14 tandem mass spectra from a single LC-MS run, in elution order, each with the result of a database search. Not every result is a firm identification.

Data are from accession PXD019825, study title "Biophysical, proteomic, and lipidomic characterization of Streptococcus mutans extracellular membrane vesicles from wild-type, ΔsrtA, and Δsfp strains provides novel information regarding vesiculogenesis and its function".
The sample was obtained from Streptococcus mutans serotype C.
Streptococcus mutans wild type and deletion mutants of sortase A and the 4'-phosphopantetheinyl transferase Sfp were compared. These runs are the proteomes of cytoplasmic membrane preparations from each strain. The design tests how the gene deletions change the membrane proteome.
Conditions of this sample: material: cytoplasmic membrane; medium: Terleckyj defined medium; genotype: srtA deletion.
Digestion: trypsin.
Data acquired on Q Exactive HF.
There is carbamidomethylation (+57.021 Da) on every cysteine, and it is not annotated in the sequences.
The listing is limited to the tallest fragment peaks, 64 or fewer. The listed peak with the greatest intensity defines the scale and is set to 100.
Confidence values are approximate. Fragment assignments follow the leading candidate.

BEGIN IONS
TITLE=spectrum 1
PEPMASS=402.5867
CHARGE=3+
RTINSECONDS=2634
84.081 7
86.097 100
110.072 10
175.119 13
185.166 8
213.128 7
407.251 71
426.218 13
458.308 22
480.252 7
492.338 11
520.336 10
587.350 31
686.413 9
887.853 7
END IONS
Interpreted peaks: y1 +R at 175.12, y4 +GLI at 458.31, y5 +E at 587.35, y6 +V at 686.41, b3 +RLH at 407.25, b4 +I at 520.34, a4 at 492.34, Imm-L/I at 86.10, Imm-H at 110.07
First choice: RLHIVEGLIR [0.99]
Mods: none | Mass error: -1.8 ppm | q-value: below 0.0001 | Protein match: DNA topoisomerase 4 subunit A (parC, A0AAX1K3Q6) | Residues the ladder does not order: R1-H3, G7-I9

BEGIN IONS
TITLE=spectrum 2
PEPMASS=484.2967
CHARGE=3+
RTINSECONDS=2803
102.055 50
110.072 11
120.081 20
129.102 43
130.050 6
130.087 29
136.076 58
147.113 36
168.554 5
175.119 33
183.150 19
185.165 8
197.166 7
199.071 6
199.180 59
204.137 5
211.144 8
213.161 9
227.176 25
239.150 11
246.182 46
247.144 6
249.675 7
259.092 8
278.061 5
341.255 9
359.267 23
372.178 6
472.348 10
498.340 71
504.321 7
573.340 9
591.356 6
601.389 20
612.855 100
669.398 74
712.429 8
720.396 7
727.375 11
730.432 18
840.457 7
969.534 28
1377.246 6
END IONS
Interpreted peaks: y1 +R at 175.12, y4 +PLL at 498.34, y4^2 at 249.68, y9 at 969.53, y11^2 +VR at 612.86, y12^2 +L at 669.40, b2 +IL at 227.18, b11-H2O^2 at 573.34, a2 at 199.18, int. PL-CO at 183.15, int. LV-CO at 185.17, int. PL at 211.14, int. LV at 213.16, Imm-E at 102.06
First choice: ILVRPSGTEPLLR [0.90]
Mods: none | Mass error: +1.0 ppm | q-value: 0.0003 | Protein match: Phosphoglucosamine mutase (glmM, Q8DTC6) | Residues the ladder does not order: V3-R4, P5-E9, P10-L12

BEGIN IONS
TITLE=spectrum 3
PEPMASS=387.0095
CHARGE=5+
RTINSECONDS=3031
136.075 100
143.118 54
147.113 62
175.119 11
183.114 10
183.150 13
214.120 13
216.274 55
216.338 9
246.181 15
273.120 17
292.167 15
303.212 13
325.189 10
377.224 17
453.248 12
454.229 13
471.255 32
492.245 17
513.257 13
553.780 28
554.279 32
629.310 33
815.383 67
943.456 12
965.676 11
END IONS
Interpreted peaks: y1 +K at 147.11, y2 +V at 246.18, y3 +M at 377.22, y4 +D at 492.25, y5 +H at 629.31, y6 +W at 815.38, y8^2 +YK at 553.78, int. VN at 214.12, int. YK at 292.17, int. KVNE at 471.26, Imm-Y at 136.08, y8^2 isotope at 554.28
First choice: LKVNEAGIYKWHDMVK [0.90]
Mods: none | Mass error: -1.2 ppm | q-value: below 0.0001 | Protein match: Glutamate--tRNA ligase (gltX, Q8DVX9) | Residues the ladder does not order: L1-I8, Y9-K10

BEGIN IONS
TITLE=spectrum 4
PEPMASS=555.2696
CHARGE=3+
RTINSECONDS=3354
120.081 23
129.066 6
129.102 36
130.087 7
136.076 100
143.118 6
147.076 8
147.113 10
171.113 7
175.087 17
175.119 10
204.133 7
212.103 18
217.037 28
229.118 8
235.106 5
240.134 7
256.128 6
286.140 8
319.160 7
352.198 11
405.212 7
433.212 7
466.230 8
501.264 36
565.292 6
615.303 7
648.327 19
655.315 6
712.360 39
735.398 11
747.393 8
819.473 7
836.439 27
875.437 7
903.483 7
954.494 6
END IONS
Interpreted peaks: y1 +K at 147.11, y4 +PEQ at 501.26, y5 +N at 615.30, y6 +P at 712.36, y7 +Y at 875.44, b2 +VA at 171.11, b3 +D at 286.14, b4 +F at 433.21, y1-H2O at 129.10, y1-NH3 at 130.09, a2 at 143.12, a4 at 405.21, int. PN at 212.10, int. VE at 229.12, Imm-F at 120.08, Imm-Y at 136.08
First choice: VADFVEQYPNPEQK [0.99]
Mods: none | Mass error: -1.2 ppm | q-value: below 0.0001 | Protein match: Primosomal protein DnaI (dnaI, A0AAX1K212) | Residues the ladder does not order: V1-A2, V5-Q7, P11-Q13

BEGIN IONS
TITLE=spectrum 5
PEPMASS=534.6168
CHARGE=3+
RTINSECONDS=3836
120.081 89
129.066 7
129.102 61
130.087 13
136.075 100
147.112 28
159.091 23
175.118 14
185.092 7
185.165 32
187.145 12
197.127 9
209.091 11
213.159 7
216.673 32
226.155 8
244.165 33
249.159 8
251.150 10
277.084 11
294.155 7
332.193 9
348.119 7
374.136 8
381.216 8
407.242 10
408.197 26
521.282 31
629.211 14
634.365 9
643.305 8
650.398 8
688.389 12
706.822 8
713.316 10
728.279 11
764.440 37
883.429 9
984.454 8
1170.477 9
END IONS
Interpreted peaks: y1 +K at 147.11, y2 +P at 244.17, y6 at 650.40, y7 +N at 764.44, b2 +M[Oxidation]E at 277.08, b3 +A at 348.12, y1-H2O at 129.10, y1-NH3 at 130.09, y2-H2O at 226.16, int. GVH at 294.16, int. NGVH at 408.20, Imm-Y at 136.08
First choice: M[Oxidation]EAYTLINGVHIPK [0.90]
Mods: oxidation on M1 | Mass error: +0.2 ppm | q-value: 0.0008 | Protein match: Aldo/keto reductase (IGS65_003940, A0AAX1K4Q6) | Residues the ladder does not order: M1-E2, Y4-I7, G9-I12
Probably mixed in: MMNHDVFYLTGLDEHGQK [z=4] - y3 at 332.19, b5 at 629.21, y6 at 713.32, b6 at 728.28, y8 at 883.43

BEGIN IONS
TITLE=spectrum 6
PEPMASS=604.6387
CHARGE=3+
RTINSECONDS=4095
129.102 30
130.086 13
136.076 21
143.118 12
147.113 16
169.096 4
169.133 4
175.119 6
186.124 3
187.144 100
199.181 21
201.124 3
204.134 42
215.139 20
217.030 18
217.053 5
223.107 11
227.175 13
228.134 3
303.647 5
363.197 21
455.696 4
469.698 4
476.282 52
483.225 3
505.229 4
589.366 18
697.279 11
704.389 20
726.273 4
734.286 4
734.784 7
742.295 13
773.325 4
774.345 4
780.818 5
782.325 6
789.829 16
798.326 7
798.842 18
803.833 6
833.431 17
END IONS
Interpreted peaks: y1 +R at 175.12, y3 +ST at 363.20, y4 +I at 476.28, y5 +I at 589.37, y6 +D at 704.39, y7 +E at 833.43, b2 +IL at 227.18, a2 at 199.18, Imm-Y at 136.08
First choice: ILSYTENGTEDIISTR [0.90]
Mods: none | Mass error: -0.3 ppm | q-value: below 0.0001 | Protein match: Global transcriptional regulator Spx (spx, Q8DU17) | Residues the ladder does not order: S3-T9, S14-T15

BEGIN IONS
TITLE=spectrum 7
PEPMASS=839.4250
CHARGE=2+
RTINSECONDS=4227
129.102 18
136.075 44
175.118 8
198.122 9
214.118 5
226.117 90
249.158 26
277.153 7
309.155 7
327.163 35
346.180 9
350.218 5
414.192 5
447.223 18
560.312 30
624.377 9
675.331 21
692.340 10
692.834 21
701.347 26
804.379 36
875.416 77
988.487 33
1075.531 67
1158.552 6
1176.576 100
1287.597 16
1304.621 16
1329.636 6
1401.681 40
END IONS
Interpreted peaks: y1 +R at 175.12, y3 +GN at 346.18, y4 +T at 447.22, y5 +I at 560.31, y6 +D at 675.33, y7 +E at 804.38, y8 +A at 875.42, y9 +L at 988.49, y10 +S at 1075.53, y11 +T at 1176.58, y12 +Q at 1304.62, y13 +P at 1401.68, y13^2 at 701.35, b2 +LY at 277.15, y11-H2O at 1158.55, y12-NH3 at 1287.60, y13-H2O^2 at 692.34, y13-NH3^2 at 692.83, a2 at 249.16, int. PQ-CO at 198.12, int. PQ at 226.12, int. PQT-H2O at 309.16, int. PQT at 327.16, int. PQTS at 414.19, Imm-Y at 136.08
First choice: LYPQTSLAEDITGNR [0.99]
Mods: none | Mass error: -0.9 ppm | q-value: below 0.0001 | Protein match: Insulinase family protein (IGS65_007535, A0AAX1K1A2) | Residues the ladder does not order: L1-Y2, G13-N14

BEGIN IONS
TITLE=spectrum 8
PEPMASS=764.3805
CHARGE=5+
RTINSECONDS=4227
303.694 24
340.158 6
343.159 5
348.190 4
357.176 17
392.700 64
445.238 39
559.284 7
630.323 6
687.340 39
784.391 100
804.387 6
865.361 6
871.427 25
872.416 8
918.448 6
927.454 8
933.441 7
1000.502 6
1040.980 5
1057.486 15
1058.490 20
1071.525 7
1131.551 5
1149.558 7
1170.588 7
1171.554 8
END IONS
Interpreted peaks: y3 +SNK at 348.19, y4 +P at 445.24, y5 +N at 559.28, y6 +A at 630.32, y7 +G at 687.34, y8 +P at 784.39, y8^2 at 392.70, y9 +S at 871.43, y10-H2O at 1000.50, b15-NH3^2 at 804.39, b18-H2O^2 at 933.44, int. LNE at 357.18
First choice: QTGNSPVHKGVYLNEDGSVNLSKVEFFSPGANPSNK [0.60]; alternatively something else [0.40]

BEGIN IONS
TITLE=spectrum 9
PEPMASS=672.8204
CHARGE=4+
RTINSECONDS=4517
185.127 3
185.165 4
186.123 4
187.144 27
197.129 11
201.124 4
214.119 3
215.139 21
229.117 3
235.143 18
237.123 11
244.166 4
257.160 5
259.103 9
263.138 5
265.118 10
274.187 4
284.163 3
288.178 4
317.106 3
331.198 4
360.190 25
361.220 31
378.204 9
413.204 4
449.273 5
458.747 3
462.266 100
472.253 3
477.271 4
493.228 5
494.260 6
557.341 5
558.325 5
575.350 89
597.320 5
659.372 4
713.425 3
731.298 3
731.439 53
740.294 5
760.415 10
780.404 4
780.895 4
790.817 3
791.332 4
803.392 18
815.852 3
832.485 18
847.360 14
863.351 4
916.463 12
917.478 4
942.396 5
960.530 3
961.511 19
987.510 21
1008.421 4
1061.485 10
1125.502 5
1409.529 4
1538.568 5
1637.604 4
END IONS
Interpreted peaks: y2 +VR at 274.19, y3 +S at 361.22, y4 +T at 462.27, y5 +L at 575.35, y5^2 at 288.18, y7 +GV at 731.44, y8 +T at 832.49, b2 +IT at 215.14, b3 +Y at 378.20, b4 +V at 477.27, b14^2 at 847.36, y2-NH3 at 257.16, y5-H2O at 557.34, y5-NH3 at 558.33, y7-H2O at 713.43, b2-H2O at 197.13, b3-H2O at 360.19, a2 at 187.14, a4 at 449.27, int. VE-CO at 201.12, int. VE at 229.12, int. YV-CO at 235.14, int. TY-CO at 237.12, int. YV at 263.14, int. TY at 265.12, int. TYVE at 493.23
First choice: ITYVEGDKSHM[Oxidation]DWDYTGVLTSVR [0.90]
Mods: oxidation on M11 | Mass error: -0.5 ppm | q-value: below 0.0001 | Protein match: Glucosyltransferase-S (gtfD, P49331) | Residues the ladder does not order: I1-T2, E5-D14, G17-V18, V22-R23

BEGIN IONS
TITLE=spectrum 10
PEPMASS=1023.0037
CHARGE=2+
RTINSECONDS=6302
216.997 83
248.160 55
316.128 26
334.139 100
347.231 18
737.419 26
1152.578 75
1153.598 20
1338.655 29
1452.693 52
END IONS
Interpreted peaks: y2 +TK at 248.16, y3 +V at 347.23, y6 +YNL at 737.42, y10 at 1152.58, y11 +W at 1338.66, y12 +N at 1452.69, b3-H2O at 334.14
First choice: YSTIQNWSDNVYNLVTK [0.90]
Mods: none | Mass error: +1.3 ppm | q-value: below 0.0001 | Protein match: Fe-S cluster assembly protein SufB (sufB, A0AAX1K1K6) | Residues the ladder does not order: Y1-Q5, S8-V11, Y12-L14, T16-K17

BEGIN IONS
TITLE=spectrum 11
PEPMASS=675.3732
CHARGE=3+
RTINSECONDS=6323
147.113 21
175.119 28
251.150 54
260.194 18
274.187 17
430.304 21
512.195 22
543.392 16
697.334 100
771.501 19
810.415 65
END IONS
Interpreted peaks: y1 +K at 147.11, y2 +I at 260.19, y4 +GL at 430.30, y5 +L at 543.39, y7 +EV at 771.50, b2 +HL at 251.15, b6 at 697.33, b7 +I at 810.42
First choice: HLVSMEILSNEEVLGLIK [0.90]
Mods: none | Mass error: -2.3 ppm | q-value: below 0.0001 | Protein match: Aspartate carbamoyltransferase catalytic subunit (pyrB, Q8DUP5) | Residues the ladder does not order: H1-L2, V3-E6, L8-E11, E12-V13, G15-L16

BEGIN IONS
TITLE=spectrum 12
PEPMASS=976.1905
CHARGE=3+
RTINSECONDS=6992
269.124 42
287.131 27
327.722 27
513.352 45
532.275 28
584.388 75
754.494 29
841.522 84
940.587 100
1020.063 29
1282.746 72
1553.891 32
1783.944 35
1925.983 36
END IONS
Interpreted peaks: y4 at 513.35, y5 +A at 584.39, y7 +GI at 754.49, y8 +S at 841.52, y9 +V at 940.59, y12 +NEV at 1282.75, y15 +GTI at 1553.89, b3 +ASQ at 287.13, b3-H2O at 269.12
First choice: ASQAGFDLVIAAGGDGTINEVVSGIAPLKR [0.90]
Mods: none | Mass error: -2.2 ppm | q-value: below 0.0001 | Protein match: Diacylglycerol kinase (IGS65_001005, A0AAX1K3L6) | Residues the ladder does not order: A1-Q3, A4-D15, G16-I18, N19-V21, G24-I25, P27-R30

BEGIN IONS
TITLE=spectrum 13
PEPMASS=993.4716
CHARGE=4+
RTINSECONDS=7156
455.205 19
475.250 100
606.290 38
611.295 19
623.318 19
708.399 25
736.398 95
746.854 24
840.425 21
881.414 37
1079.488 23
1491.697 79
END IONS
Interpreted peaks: y5 at 475.25, y6 +M at 606.29, y8 +FQ at 881.41, y14 at 1491.70, int. PGWN at 455.21, int. PGWNGV at 611.30
First choice: DANSFDSDKVSTYSNLPPNSGLGIPGWNGVFQMPGSSK [0.60]; alternatively something else [0.40]

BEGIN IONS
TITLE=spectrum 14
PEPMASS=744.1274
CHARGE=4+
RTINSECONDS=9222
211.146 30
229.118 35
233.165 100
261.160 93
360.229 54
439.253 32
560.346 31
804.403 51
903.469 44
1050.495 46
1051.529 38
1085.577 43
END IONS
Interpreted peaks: y7 at 804.40, y8 +V at 903.47, y9 +M[Oxidation] at 1050.50, b2 +LF at 261.16, b3 +V at 360.23, b5 +LS at 560.35, y10-CH4SO at 1085.58, a2 at 233.17, int. PI at 211.15, int. ID at 229.12, int. PIID at 439.25
First choice: LFVLSPIIDAFFDNTMVM[Oxidation]VDDEAVKK [0.45]; alternatively LFVLSPIIDAFFDNTM[Oxidation]VMVDDEAVKK [0.10]; alternatively something else [0.45]